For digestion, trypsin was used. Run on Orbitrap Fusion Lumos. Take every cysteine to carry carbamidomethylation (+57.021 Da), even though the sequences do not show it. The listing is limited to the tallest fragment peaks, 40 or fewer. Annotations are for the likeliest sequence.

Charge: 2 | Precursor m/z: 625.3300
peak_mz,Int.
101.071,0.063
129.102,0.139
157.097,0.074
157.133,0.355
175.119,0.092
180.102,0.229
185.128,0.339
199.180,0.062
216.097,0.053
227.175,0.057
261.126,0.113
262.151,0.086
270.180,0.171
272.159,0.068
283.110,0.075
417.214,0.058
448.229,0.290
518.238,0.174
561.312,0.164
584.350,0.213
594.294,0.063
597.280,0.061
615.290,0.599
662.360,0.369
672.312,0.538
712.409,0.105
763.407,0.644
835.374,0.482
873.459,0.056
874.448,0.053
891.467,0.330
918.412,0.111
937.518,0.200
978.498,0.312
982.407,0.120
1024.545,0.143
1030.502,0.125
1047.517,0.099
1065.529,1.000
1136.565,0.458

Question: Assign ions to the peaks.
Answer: {"Q immonium": 101.071, "a2": 157.133, "y1": 175.119, "b2": 185.128, "SQ internal": 216.097, "y2": 262.151, "b3": 272.159, "y3": 448.229, "y4": 561.312, "y5": 662.360, "b7-NH3": 672.312, "y6": 763.407, "y7-H2O": 873.459, "y7": 891.467, "y8": 978.498, "y9-H2O": 1047.517, "y9": 1065.529, "y10": 1136.565}

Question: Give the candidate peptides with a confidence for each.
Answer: IASSQTTIWSR - 99%
Probably mixed in: LLSPQQPALQR (2+), giving b2 227.175, y5 584.350, y6 712.409, y8 937.518, y9 1024.545